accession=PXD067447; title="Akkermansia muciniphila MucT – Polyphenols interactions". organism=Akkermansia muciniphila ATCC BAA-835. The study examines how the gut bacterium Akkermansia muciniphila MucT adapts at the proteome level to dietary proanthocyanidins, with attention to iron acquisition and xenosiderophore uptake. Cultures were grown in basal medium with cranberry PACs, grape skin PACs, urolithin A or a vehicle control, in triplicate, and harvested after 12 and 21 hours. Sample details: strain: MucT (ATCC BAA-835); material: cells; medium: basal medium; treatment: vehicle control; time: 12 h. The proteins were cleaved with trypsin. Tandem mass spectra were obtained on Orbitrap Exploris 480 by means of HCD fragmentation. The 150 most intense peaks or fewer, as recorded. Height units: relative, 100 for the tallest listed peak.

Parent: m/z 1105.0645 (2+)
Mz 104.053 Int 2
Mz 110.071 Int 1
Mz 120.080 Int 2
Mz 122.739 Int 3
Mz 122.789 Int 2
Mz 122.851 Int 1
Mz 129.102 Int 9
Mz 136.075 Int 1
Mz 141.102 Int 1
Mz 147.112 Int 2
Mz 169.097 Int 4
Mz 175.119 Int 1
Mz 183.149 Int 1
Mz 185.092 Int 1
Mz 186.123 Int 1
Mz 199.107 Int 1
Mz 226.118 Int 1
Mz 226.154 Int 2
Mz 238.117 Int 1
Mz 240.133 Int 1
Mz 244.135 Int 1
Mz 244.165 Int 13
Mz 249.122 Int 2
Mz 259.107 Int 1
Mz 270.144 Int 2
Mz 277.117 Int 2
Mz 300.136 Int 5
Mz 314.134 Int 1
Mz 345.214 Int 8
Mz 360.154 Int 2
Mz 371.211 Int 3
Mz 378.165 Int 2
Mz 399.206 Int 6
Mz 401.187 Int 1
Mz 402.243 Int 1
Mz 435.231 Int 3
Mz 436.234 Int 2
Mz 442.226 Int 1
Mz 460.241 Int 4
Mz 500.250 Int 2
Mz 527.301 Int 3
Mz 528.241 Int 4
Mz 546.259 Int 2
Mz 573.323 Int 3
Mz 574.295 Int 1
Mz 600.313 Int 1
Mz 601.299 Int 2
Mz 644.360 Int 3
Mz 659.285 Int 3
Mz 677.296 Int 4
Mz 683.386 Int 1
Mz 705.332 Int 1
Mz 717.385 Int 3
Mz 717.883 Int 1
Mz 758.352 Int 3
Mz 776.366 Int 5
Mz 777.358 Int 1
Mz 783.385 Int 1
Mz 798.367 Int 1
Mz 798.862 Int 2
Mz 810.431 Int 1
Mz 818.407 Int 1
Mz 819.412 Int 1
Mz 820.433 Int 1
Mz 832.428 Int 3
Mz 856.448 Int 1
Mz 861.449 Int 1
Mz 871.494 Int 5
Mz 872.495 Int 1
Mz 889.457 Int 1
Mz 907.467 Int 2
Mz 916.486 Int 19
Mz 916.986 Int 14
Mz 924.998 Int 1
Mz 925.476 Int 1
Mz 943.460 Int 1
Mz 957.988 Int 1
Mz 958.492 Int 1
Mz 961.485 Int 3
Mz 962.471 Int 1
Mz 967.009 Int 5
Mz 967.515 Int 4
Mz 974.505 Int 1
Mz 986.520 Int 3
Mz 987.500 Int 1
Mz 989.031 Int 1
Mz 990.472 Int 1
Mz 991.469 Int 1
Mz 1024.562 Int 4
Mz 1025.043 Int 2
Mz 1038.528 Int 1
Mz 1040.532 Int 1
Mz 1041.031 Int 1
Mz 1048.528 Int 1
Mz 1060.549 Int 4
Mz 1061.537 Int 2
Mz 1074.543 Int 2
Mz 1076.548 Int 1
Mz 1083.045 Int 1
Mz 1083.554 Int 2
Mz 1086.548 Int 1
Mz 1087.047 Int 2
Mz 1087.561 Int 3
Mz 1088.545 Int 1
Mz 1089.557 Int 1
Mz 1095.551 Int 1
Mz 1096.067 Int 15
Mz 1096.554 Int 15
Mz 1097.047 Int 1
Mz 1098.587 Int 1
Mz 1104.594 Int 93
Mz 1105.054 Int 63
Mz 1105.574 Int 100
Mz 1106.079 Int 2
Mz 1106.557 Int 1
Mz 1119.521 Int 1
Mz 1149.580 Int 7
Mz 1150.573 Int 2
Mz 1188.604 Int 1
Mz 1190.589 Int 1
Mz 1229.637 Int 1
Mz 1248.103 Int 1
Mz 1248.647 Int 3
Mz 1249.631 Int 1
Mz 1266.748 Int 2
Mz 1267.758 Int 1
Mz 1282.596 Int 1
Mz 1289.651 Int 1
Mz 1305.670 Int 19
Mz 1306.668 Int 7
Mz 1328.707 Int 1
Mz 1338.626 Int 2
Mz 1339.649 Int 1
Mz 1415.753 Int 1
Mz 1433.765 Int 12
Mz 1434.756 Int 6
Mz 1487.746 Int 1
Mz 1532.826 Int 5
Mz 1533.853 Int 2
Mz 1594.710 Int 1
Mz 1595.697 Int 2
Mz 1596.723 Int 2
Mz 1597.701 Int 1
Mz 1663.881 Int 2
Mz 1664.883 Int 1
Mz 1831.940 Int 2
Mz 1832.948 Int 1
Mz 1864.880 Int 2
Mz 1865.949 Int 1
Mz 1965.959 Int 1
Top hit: EFTPAMVKGVYDNLALDTPK
Conf.: secure, 99%
Alternative assignments: none in contention
Modified residues: none
Cleavages seen: 17 of 19
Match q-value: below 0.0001
Taxon: Akkermansia muciniphila
Observed mass: 2208.114 Da
Stretches of unproven order: P4-A5, N13-L14
Ions assigned:
mz,ion
147.112,y1
244.165,y2
345.214,y3
460.241,y4
573.323,y5
644.360,y6
871.494,y8
986.520,y9
1149.580,y10
1248.647,y11
1305.670,y12
1433.765,y13
717.385,y13++
1532.826,y14
1663.881,y15
832.428,y15++
1831.940,y17
916.486,y17++
967.009,y18++
1040.532,y19++
277.117,b2
378.165,b3
546.259,b5
677.296,b6
776.366,b7
961.485,b9
1060.549,b10
1338.626,b12
783.385,b14++
1965.959,b18
129.102,y1-H2O
226.154,y2-H2O
442.226,y4-H2O
1415.753,y13-H2O
907.467,y17-H2O++
259.107,b2-H2O
360.154,b3-H2O
528.241,b5-H2O
659.285,b6-H2O
758.352,b7-H2O
943.460,b9-H2O
249.122,a2
1096.067,precursor-H2O++
1096.554,precursor-NH3++
141.102,internal-PA-CO
169.097,internal-PA
186.123,internal-KG
199.107,internal-TP
270.144,internal-TPA
300.136,internal-PAM
314.134,internal-DTP
399.206,internal-PAMV
401.187,internal-TPAM
527.301,internal-PAMVK
104.053,immonium M
120.080,immonium F
136.075,immonium Y
717.883,y13++ isotope
872.495,y8 isotope
916.986,y17++ isotope
967.515,y18++ isotope
1041.031,y19++ isotope
1097.047,precursor-NH3++ isotope
1306.668,y12 isotope
1434.756,y13 isotope
1664.883,y15 isotope
1832.948,y17 isotope